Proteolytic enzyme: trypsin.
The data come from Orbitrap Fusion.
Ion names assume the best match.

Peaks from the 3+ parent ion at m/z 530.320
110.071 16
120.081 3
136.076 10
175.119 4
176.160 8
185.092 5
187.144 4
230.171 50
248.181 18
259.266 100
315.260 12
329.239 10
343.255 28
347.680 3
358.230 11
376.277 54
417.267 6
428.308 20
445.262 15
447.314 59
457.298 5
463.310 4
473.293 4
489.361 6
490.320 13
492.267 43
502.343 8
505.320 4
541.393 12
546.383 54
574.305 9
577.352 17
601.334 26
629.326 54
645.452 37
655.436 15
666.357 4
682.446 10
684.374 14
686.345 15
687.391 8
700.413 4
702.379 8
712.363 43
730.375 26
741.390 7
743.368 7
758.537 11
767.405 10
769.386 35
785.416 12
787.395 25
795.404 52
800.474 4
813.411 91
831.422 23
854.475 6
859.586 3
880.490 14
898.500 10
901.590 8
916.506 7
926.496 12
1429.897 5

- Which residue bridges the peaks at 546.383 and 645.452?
  Gap: 99.069 | Match: valine (V) | Residue mass: 99.068

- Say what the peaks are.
  imm H at 110.071; imm F at 120.081; tag ion at 230.171; y1+ at 376.277; y2+ at 447.314; b2+ at 492.267; y3+ at 546.383; a3+ at 601.334; b3+ at 629.326; y4+ at 645.452; a4+ at 702.379; b4-H2O+ at 712.363; b4+ at 730.375; y5+ at 758.537; b5-H2O+ at 813.411; b5+ at 831.422; y6+ at 859.586; b6-H2O+ at 926.496

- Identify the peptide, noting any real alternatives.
  [+229.1629]-FN[+0.9840]HTTIVVAK[+229.1629]
Confidence in the match: 98%
Competing matches: nothing close

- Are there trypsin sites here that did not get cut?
  There are none.

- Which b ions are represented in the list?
  b2, b3, b4 and b5.